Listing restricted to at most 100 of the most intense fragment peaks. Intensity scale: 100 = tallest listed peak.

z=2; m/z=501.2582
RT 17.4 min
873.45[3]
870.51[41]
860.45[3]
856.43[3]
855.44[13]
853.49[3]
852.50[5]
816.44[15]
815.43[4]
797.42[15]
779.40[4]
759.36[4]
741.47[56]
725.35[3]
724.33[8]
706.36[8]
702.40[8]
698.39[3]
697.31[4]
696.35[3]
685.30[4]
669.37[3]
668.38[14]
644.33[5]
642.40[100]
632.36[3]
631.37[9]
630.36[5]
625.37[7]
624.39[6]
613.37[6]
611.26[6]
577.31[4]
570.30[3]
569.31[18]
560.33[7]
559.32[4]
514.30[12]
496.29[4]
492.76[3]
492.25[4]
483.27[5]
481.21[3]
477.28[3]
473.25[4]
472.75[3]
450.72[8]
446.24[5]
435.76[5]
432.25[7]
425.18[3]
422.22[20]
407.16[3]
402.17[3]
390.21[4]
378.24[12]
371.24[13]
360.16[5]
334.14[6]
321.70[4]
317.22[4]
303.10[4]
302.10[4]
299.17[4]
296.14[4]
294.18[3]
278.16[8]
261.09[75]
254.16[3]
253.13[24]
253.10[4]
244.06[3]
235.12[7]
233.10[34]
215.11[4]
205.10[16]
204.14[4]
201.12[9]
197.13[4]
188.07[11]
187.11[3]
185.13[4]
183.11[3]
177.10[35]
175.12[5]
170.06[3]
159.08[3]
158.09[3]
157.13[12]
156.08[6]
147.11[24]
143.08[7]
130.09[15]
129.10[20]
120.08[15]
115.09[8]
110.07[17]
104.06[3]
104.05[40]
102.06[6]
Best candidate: GFEVHDLGK
Confidence: firm, 99%
Modified residues: none
Formula: C45H68N12O14
Error: +4.0 ppm
Share of listed intensity explained: 24%
Precursor neutral mass: 1000.502 Da
Peaks accounted for: 147.11 -> y1; 204.14 -> y2; 317.22 -> y3; 432.25 -> y4; 569.31 -> y5; 668.38 -> y6; 797.42 -> y7; 472.75 -> y8^2+; 205.10 -> b2; 334.14 -> b3; 685.30 -> b6; 129.10 -> y1-H2O; 130.09 -> y1-NH3; 187.11 -> y2-NH3; 779.40 -> y7-H2O; 390.21 -> y7-H2O^2+; 177.10 -> a2; 492.25 -> precursor-H2O^2+; 481.21 -> internal-EVHD; 102.06 -> E immonium; 110.07 -> H immonium; 120.08 -> F immonium; 473.25 -> y8^2+ iso1

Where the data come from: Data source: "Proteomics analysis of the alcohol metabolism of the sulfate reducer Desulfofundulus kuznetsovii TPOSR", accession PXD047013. Organism: Desulfofundulus sp. TPOSR. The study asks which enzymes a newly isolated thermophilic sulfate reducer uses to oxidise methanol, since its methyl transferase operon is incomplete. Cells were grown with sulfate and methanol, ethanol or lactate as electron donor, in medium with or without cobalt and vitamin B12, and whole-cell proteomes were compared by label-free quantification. Cell pellets sonicated in Tris-HCl, reduced (DTT), denatured (urea), alkylated (acrylamide), protein aggregation capture on magnetic beads, trypsin digestion, C8 cleanup; nanoLC C18 50 min gradient, Orbitrap Exploris 480 MS/MS, label-free quantification. Sample details: strain: TPOSR (DSM 110707); genome: GCF_011393055.1; material: cells; treatment: methanol (20 mM) as electron donor; time: mid-exponential phase. The enzyme used for digestion was trypsin. Data were collected with HCD fragmentation on Orbitrap Exploris 480.